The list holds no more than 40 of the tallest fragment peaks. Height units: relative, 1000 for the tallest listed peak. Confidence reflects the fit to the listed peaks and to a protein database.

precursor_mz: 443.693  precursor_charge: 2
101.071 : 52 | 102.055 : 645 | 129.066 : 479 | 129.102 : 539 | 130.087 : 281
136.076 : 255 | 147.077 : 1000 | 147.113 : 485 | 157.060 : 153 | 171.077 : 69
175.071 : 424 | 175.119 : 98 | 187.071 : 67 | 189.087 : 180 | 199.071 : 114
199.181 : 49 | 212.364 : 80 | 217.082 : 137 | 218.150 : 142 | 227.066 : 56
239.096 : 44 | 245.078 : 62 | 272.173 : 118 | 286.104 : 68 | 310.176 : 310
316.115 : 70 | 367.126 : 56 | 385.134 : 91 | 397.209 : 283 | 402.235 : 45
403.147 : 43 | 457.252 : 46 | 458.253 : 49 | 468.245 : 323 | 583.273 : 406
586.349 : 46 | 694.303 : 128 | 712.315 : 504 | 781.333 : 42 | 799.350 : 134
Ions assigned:
imm(E) 102.055
y1-H2O+ 129.102
y1-NH3+ 130.087
imm(Y) 136.076
a2+ 147.077
y1+ 147.113
b2-H2O+ 157.060
b2+ 175.071
internal-DA 187.071
internal-SE-CO 189.087
internal-SE-H2O 199.071
internal-SE 217.082
internal-ED-H2O 227.066
internal-ED 245.078
b3-H2O+ 286.104
y2+ 310.176
internal-EDA 316.115
y3+ 397.209
internal-SEDA 403.147
y4+ 468.245
y5+ 583.273
y6-H2O+ 694.303
y6+ 712.315
y7-H2O+ 781.333
y7+ 799.350
Peptide: SSEDASYK - 99%
Explained intensity: 82% | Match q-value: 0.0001 | Source protein: Methyl-accepting chemotaxis protein McpC (mcpC, P54576) | Residues: 428-435 | Species: Bacillus subtilis | Stretches of unproven order: none

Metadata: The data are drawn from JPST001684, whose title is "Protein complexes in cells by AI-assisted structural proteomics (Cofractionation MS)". Taxon: Bacillus subtilis subsp. subtilis str. 168. Sample details: strain: 168. Protease used: trypsin. For these measurements the instrument was Q Exactive.